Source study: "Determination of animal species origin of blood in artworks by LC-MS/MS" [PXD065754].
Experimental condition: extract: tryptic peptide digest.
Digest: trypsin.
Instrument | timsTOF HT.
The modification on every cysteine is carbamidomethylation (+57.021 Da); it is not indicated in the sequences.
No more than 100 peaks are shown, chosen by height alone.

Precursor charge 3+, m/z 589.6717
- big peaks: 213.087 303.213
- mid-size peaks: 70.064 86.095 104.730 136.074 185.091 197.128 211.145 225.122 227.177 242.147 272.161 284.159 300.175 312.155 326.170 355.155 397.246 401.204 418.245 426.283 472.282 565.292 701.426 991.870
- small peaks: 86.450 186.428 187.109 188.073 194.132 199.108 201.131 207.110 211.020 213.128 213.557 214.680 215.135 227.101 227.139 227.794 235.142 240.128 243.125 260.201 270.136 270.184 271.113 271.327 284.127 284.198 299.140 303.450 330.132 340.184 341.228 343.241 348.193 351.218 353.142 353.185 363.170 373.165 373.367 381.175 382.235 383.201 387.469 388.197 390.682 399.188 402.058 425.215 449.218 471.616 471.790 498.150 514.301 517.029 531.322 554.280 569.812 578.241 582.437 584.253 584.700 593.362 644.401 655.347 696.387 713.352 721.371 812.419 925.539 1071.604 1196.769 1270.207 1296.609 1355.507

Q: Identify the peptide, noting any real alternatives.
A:
* LPDVSALELQGLIDKR	almost certain, 99%

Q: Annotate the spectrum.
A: imm(P) = 70.06, imm(L/I) = 86.10, b(2) = 211.15, internal SAL = 272.16, internal GLI = 284.20, y(2) = 303.21, internal PDV = 312.16, b(3) = 326.17, y(6)²⁺ = 351.22, internal PDVS = 399.19, internal SALE = 401.20, y(3) = 418.25, y(8)²⁺ = 471.79, y(4)-NH3 = 514.30, y(4) = 531.32, b(6)-H2O = 565.29, y(5) = 644.40, b(7) = 696.39, y(6) = 701.43, y(8)-NH3 = 925.54, y(9) = 1071.60

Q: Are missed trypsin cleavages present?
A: Missed sites: 1, after K15.

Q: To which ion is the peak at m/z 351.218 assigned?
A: The peak at m/z 351.218 comes from y(6)²⁺, that is, the last 6 residues (GLIDKR), charge 2+.

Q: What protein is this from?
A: Vitamin D-binding protein (GC, A0ABI7XRM3, Felis catus), residues 430 to 445.

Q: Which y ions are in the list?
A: y2, y3, y4, y5, y6, y8 and y9.